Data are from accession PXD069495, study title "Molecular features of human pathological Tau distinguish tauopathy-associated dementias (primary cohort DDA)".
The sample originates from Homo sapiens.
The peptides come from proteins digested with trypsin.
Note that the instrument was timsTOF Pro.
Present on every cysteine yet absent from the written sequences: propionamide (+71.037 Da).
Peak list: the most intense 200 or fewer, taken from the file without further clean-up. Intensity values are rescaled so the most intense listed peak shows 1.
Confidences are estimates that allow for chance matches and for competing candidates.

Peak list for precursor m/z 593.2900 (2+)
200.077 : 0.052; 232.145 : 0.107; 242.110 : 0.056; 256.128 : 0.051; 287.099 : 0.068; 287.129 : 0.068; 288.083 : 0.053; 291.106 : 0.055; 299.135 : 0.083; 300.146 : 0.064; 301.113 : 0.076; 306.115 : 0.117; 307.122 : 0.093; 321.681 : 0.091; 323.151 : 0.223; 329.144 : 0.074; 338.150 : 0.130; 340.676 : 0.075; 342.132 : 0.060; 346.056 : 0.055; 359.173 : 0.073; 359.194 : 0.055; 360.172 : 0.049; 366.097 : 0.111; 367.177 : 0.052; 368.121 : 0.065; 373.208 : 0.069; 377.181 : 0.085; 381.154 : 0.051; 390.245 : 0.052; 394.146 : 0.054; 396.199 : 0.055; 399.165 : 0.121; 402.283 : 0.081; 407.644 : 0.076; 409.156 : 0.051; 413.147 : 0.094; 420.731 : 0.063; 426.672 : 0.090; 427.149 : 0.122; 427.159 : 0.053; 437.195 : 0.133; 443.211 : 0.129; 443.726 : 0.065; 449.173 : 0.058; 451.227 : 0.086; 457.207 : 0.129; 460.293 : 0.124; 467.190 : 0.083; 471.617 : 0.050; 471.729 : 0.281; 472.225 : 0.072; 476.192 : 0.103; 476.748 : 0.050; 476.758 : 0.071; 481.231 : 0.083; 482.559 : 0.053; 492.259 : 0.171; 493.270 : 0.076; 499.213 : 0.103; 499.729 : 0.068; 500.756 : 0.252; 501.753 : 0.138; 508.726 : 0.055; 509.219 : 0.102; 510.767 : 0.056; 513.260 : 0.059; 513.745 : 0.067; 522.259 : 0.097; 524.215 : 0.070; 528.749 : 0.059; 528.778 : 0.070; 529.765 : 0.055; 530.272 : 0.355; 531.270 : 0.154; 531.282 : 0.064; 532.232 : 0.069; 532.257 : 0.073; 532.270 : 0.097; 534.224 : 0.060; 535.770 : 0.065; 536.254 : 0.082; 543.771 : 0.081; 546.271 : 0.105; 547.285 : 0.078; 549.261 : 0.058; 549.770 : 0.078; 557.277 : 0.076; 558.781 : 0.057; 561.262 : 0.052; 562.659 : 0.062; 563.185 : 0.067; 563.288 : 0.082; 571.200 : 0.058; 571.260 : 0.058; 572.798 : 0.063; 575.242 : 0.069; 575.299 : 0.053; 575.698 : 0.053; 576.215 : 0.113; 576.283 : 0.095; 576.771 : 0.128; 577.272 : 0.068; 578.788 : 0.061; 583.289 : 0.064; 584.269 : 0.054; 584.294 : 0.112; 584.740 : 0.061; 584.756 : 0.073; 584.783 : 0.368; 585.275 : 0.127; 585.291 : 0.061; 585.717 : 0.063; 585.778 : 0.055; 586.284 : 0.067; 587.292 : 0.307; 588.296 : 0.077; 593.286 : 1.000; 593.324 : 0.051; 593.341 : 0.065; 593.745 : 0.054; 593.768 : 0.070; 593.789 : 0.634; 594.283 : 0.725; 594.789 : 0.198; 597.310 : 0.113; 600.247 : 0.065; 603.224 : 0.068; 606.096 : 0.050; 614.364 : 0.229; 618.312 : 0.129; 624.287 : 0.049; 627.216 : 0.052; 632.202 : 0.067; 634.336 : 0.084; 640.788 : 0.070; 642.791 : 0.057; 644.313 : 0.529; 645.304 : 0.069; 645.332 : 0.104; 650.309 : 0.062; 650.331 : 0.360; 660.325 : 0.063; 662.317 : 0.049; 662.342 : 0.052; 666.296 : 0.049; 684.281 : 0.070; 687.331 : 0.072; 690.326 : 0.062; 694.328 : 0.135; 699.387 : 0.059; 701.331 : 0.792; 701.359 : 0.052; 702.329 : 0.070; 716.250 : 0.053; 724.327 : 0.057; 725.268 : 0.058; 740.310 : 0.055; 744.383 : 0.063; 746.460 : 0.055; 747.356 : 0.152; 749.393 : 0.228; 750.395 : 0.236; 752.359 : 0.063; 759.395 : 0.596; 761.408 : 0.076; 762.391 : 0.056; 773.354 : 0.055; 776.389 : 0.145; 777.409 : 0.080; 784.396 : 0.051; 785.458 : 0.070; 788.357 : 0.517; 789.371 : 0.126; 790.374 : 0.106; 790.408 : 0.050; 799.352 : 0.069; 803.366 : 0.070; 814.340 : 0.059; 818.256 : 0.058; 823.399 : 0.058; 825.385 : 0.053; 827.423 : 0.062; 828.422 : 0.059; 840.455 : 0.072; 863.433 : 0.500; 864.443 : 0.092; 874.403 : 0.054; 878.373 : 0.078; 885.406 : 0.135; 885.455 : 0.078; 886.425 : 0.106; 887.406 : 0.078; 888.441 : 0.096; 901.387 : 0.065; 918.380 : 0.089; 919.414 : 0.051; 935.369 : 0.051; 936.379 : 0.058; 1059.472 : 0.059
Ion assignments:
- 232.15: y2 +GR
- 492.26: y4 +PY
- 563.29: y5 +A
- 650.33: y6 +S
- 749.39: y7 +V
- 863.43: y8 +N
- 500.76: y9 2+ +H
- 323.15: b3 +ANH
- 437.20: b4 +N
- 536.25: b5 +V
- 694.33: b7 +SA
- 396.20: b8 2+ +P
- 546.27: y5-NH3
- 549.26: y10-NH3 2+
- 306.12: b3-NH3
- 584.29: precursor-H2O 2+
- 584.78: precursor-NH3 2+
- 256.13: int SAP
- 864.44: y8 isotope
Candidate peptides:
1. ANHNVSAPYGR, probability 99%
PTMs: none | Chemical formula: C50H76N18O16 | Matched intensity: 15% | Bonds covered: 8 of 10 | Precursor neutral mass: 1184.565 Da | Termini: one end was not made by the enzyme